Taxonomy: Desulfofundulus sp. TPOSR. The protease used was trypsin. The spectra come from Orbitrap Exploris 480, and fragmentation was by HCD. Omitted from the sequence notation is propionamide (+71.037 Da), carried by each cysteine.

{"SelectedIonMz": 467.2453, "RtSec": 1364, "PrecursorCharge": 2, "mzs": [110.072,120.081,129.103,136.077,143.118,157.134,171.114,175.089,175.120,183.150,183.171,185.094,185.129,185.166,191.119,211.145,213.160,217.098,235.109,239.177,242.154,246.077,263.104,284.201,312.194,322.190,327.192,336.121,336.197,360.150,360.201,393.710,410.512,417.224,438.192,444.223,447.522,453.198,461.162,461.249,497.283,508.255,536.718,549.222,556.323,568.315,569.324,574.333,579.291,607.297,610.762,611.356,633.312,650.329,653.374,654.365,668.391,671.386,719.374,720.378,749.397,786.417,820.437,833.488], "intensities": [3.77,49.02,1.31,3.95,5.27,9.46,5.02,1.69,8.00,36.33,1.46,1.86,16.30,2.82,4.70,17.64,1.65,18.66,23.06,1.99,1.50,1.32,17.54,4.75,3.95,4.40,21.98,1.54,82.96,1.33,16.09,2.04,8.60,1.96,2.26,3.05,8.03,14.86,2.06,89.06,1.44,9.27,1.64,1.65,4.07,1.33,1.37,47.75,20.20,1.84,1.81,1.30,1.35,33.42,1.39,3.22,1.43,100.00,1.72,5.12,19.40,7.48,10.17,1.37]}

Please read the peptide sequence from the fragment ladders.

The precursor m/z of 467.2453 at charge 2+ translates to a neutral mass of 932.476 Da.

y ions read from the C-terminal end; the starting point is water plus a proton (19.018):
y1 175.120: +156.102 = R
y3 360.201: +185.081 = a gap, perhaps A + N, or G + Q
y4 461.249: +101.048 = T
y5 574.333: +113.084 = L/I
y6 671.386: +97.053 = P
y7 786.417: +115.031 = D
What remains between the final y ion and the whole peptide (MH+)? 147.07 = F

Together the steps give FDPLT<185.081>R, with each open stretch written as its mass. Any L could be I.

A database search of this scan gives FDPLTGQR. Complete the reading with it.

185.081 = GQ (calculated 185.080)
The whole peptide comes to 932.472 Da, against 932.476 measured.

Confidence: 0.99
Ion assignments: {"y1": 175.120, "y3": 360.201, "y4": 461.249, "y5": 574.333, "y6": 671.386, "y6(2+)": 336.197, "y7": 786.417, "y7(2+)": 393.710, "b2": 263.104, "y4-NH3": 444.223, "y5-H2O": 556.323, "y6-H2O": 653.374, "y6-NH3": 654.365, "y6-H2O(2+)": 327.192, "a2": 235.109, "PL-CO internal": 183.150, "PL internal": 211.145, "PLT internal": 312.194, "immonium F": 120.081}